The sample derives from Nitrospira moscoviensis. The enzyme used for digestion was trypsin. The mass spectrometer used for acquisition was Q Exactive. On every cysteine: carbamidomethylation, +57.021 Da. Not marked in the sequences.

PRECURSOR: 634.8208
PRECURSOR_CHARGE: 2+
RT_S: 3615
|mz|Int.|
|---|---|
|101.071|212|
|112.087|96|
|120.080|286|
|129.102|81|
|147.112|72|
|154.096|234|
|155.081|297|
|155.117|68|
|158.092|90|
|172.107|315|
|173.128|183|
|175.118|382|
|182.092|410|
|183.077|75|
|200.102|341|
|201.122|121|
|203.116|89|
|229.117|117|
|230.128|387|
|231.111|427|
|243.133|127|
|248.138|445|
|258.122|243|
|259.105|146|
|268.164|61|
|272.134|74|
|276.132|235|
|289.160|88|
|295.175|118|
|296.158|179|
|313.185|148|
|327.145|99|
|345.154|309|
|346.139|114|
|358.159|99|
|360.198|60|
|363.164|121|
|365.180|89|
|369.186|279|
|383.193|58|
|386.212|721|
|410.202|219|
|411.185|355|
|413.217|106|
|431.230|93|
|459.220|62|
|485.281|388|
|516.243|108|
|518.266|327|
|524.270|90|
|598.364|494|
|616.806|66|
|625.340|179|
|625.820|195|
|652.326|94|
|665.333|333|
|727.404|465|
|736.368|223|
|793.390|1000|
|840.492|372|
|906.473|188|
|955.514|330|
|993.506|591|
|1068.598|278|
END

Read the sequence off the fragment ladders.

The precursor ion (m/z 634.8208, charge 2+) has a neutral mass of 1267.627 Da.

Stepping through the y ions from the C-terminus, beginning from water plus a proton (19.018):
y1 175.118: +156.100 = R
y(n) 289.160: +114.042 = tentatively N, or G + G
y(n) 360.198: +71.038 = A
y(n) 518.266: +158.068 = maybe A + S, or G + T; order not shown
y(n) 665.333: +147.067 = F
y(n) 736.368: +71.035 = A
y(n) 793.390: +57.022 = G
y(n) 906.473: +113.083 = L/I
y(n) 993.506: +87.033 = S
MH+ exceeds the last y ion by 275.13, corresponding to maybe F + Q, or K + M(+15.99); order not shown

b series, reading in from the N-terminus, initial value a proton (1.007):
b2 276.132: +275.125 = maybe F + Q, or K + M(+15.99); order not shown
b3 363.164: +87.032 = S

Reading, N- to C-terminus: [275.125 Da]SLGAF[158.068 Da]A[114.042 Da]R (unresolved stretches are given as masses). I and L are not distinguished.

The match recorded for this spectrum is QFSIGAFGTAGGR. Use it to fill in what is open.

Gap 275.125 -> QF (275.127)
Gap 158.068 -> GT (158.069)
Gap 114.042 -> GG (114.043)
Total: 1267.631 Da calculated, 1267.627 Da from the precursor.

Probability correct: 99%
Marked peaks:
  101.07 a1
  112.09 imm R-NH3
  120.08 imm F
  158.09 y1-NH3
  175.12 y1
  248.14 a2
  258.12 b2-H2O
  259.11 b2-NH3
  272.13 y3-NH3
  276.13 b2
  289.16 y3
  345.15 b3-H2O
  346.14 b3-NH3
  360.20 y4
  363.16 b3
  459.22 b4-NH3
  516.24 b5-NH3
  518.27 y6
  625.82 p-H2O++
  665.33 y7
  736.37 y8
  793.39 y9
  906.47 y10
  993.51 y11
Probable co-eluting peptide: QALDLEIVPNR, 2+, precursor 634.35. Ions: b2 200.10, b3 313.19, y3 386.21, y4 485.28, y5 598.36, y6 727.40, y7 840.49, y8 955.51, y9 1068.60